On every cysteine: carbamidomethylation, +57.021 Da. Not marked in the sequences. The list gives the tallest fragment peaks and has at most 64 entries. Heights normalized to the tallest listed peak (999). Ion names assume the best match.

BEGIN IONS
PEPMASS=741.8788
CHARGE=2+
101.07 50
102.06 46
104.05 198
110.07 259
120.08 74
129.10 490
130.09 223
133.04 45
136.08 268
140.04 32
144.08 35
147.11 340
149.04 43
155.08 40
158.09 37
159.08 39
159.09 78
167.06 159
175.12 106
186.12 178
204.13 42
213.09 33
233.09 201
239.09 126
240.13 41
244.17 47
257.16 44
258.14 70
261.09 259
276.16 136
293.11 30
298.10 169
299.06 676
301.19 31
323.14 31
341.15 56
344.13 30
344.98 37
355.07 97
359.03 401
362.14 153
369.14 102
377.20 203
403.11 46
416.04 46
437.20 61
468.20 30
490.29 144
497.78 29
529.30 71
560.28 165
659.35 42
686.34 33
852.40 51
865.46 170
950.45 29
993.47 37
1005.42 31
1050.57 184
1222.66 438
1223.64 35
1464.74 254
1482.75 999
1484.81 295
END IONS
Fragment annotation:
y1 +K: 147.11
y2 +Q[Deamidated]: 276.16
y3 +T: 377.20
y4 +L: 490.29
y7 +FEV: 865.46
y9 +GK: 1050.57
y11 +TA: 1222.66
b2 +ME: 261.09
b3 +T: 362.14
b9: 993.47
y1-H2O: 129.10
y1-NH3: 130.09
y2-H2O: 258.14
b3-H2O: 344.13
a2: 233.09
p: 1482.75
int(AGK): 257.16
immonium E: 102.06
immonium M: 104.05
immonium F: 120.08
Peptide call: METAGKFEVLTQ[Deamidated]K
Match probability: 99%
Modifications: deamidation on Q12 | Theoretical neutral mass: 1481.7436 Da | Protein: Variant surface glycoprotein MITAT 1.2 (P26332) | Protein's organism: Trypanosoma brucei | Neutral mass: 1481.743 Da

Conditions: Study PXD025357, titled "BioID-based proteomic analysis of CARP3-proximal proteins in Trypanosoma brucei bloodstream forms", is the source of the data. Sample organism: Trypanosoma brucei. Conditions of this sample: material: cells; time: bloodstream form. Proteins were subjected to digestion with trypsin. MS used: Q Exactive. Note that fragments of known charge are reported as if singly charged.